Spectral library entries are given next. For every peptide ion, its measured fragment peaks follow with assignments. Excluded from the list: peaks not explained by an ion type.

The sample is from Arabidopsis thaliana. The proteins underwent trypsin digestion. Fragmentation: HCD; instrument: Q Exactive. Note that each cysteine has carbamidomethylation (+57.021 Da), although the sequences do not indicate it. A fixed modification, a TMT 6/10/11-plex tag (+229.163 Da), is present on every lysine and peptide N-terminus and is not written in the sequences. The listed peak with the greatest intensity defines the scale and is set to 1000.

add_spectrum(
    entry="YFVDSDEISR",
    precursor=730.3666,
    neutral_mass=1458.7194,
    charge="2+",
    x=np.array([102.054,112.086,136.075,158.093,175.119,203.066,230.170,245.078,245.124,262.151,332.110,358.211,365.237,375.233,393.233,447.136,486.268,504.277,512.306,540.301,611.375,619.300,639.370,688.326,689.310,706.336,721.357,754.398,804.332,821.364,841.430,920.433,956.455,1057.506,1067.496,1085.498,1198.582]),
    RelativeIntensity=np.array([41,49,40,130,546,43,980,38,230,97,101,47,317,280,583,50,55,781,85,378,45,35,265,48,37,1000,252,689,51,226,95,245,825,151,601,680,150]),
    ion=["Imm-E","Imm-R-NH3","Imm-Y","y1-NH3","y1","int(DS)","whole tag","int(DE)","y2-NH3","y2","int(SDE)","y3-NH3","a1","y3","b1","int(DSDE)","y4-H2O","y4","a2","b2","a3","y5","b3","y6-H2O","y6-NH3","y6","prec-H2O++","b4","y7-NH3","y7","b5","y8","b6","a7","y9","b7","b8"]
)
Confidence: almost certain

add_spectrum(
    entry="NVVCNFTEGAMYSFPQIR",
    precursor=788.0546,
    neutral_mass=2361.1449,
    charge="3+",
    x=np.array([120.081,133.043,136.075,175.119,226.118,230.170,275.080,288.119,288.202,339.202,344.216,415.287,443.281,496.287,513.314,542.349,660.382,702.380,747.414,816.423,910.477,935.500,963.491,1041.518,1046.533,1064.532,1112.555,1169.576,1193.582,1250.599,1298.616,1321.646,1399.677]),
    RelativeIntensity=np.array([546,121,160,189,184,124,138,176,54,81,123,96,541,262,650,1000,366,526,769,958,934,115,416,545,103,134,129,462,51,99,207,129,125]),
    ion=["Imm-F","Imm-C(cam)","Imm-Y","y1","int(PQ)","whole tag","int(CN)","int(TEG)","y2","int(PQI)","b1","a2","b2","y4-NH3","y4","b3","y5","b4","y6","b5","y7","a6","b6","y8","b7-H2O","b7","y9","y10","b8","b9","y11","b10","y12"]
)
Confidence: almost certain